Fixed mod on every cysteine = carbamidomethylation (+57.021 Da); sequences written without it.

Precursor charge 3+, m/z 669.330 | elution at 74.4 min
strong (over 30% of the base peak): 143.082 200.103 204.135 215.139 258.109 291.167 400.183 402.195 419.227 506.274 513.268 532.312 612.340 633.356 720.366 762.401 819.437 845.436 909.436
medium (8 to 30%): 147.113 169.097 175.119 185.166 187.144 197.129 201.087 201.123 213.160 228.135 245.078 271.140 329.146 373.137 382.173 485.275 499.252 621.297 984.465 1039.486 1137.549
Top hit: AAGAEIVGAEDLM[+15.9949]ETIQSGK
Certainty: 99%
PTMs: oxidation on M13; Monoisotopic mass: 2004.9674 Da; Explained intensity: 77%; Backbone bonds with an ion: 16 of 19; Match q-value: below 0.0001; Protein match: Large ribosomal subunit protein uL1 (rplA, A1B012); Location: 89-108; Taxon: Paracoccus denitrificans; Measured neutral mass: 2004.968 Da
Matched peaks: 143.082 b2, 147.113 y1, 185.166 IV-CO internal, 187.144 TI-CO internal, 197.129 TI-H2O internal, 200.103 b3, 201.087 AE internal, 204.135 y2, 213.160 IV internal, 215.139 TI internal, 228.135 VGA internal, 245.078 ED internal, 258.109 GAE internal, 271.140 b4, 291.167 y3, 329.146 AGAE internal, 373.137 GAED internal, 382.173 b5-H2O, 400.183 b5, 402.195 y4-NH3, 419.227 y4, 485.275 a6, 513.268 b6, 532.312 y5, 612.340 b7, 633.356 y6, 762.401 y7, 845.436 y8-CH4SO, 909.436 y8, 984.465 b11, 1137.549 y10

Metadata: The sample derives from Paracoccus denitrificans PD1222. Experimental condition: strain: PD1222; material: cells; time: mid-exponential phase; extract: SDS lysate, tryptic peptides (SP3). The peptides come from proteins digested with trypsin. Instrument: Q Exactive.